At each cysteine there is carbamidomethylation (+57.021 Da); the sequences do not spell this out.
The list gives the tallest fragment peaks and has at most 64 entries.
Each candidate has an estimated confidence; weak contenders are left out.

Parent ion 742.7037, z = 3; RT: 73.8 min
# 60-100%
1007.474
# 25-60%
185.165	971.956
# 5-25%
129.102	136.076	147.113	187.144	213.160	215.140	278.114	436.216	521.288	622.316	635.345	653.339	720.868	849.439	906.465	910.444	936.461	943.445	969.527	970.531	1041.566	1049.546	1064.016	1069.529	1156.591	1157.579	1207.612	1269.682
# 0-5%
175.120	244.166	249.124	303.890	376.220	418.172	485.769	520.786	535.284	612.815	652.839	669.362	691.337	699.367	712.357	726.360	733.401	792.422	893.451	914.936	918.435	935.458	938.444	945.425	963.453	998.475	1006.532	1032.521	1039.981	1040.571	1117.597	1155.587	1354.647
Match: VLAGGSCRAPSTYGGGLSVSSSR (confidence 99%)
Mods: only the fixed ones | Chemical formula: C91H152N30O33S | Monoisotopic mass: 2225.0859 Da | Error: +1.5 ppm | Protein: Keratin, type I cytoskeletal 14 (KRT14, P02533) | Location: 34-56 | Organism: Homo sapiens
Ion assignments: immonium Y at 136.076, y1 at 175.120, a2 at 185.165, b2 at 213.160, YGG internal at 278.114, y4 at 436.216, y5 at 535.284, y6 at 622.316, y8 at 792.422, y9 at 849.439, y10 at 906.465, y18^2 at 914.936, y19^2 at 943.445, y20^2 at 971.956, y21-H2O^2 at 998.475, y21^2 at 1007.474, y22^2 at 1064.016, y11 at 1069.529, b12 at 1157.579

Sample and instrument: The origin of the sample is Homo sapiens. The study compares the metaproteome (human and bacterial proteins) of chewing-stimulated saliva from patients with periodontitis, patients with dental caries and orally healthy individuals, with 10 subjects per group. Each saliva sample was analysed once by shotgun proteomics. Sample details: material: stimulated saliva; extract: LysC and trypsin digest; method: nano-LC C18 reversed phase, Q Exactive HF, top12 DDA HCD. Which fragmentation method? HCD.